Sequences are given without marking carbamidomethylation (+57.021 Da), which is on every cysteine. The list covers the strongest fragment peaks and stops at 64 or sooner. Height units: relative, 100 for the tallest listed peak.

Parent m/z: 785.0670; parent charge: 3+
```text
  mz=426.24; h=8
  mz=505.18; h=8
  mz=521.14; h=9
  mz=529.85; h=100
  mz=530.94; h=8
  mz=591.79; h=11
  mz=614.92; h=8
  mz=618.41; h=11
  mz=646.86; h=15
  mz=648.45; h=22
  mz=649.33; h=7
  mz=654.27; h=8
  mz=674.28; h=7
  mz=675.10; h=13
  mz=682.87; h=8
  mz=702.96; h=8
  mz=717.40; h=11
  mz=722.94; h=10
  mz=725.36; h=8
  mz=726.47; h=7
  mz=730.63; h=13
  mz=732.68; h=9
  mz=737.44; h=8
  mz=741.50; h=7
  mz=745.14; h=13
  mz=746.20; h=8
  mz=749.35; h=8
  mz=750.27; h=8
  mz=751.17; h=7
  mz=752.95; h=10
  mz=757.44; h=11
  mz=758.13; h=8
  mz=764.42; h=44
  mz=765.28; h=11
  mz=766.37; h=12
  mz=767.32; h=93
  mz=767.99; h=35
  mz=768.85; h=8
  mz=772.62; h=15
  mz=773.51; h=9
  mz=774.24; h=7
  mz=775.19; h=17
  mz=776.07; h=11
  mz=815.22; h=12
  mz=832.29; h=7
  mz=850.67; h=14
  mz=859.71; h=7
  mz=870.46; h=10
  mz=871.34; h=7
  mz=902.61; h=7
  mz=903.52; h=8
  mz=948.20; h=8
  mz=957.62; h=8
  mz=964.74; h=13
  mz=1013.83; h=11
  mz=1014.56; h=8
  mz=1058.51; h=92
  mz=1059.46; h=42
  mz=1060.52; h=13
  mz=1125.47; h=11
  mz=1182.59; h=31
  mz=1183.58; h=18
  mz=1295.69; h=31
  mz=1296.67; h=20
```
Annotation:
529.85,y9^2+
1058.51,y9
1059.46,y9 isotope
1295.69,b14
1182.59,b13
648.45,b14^2+
1296.67,b14 isotope
1183.58,b13 isotope
850.67,y16^2+
964.74,y18^2+
815.22,y15^2+
717.40,y6
618.41,y5
1125.47,b12
591.79,b13^2+
654.27,b7
426.24,b5
614.92,y11^2+
750.27,y14^2+
725.36,b8
505.18,y4
832.29,y7
741.50,y14-H2O^2+
ID: AAALVDLAEDGVGIPEDVLNDTR, probability 0.99
Modifications: none
Bond coverage: 11 of 22
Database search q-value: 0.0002
Neutral mass: 2352.179 Da

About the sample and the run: Digestion protease: trypsin. MS/MS fragmentation: CID. Expect fragment mass errors of up to 0.5 m/z.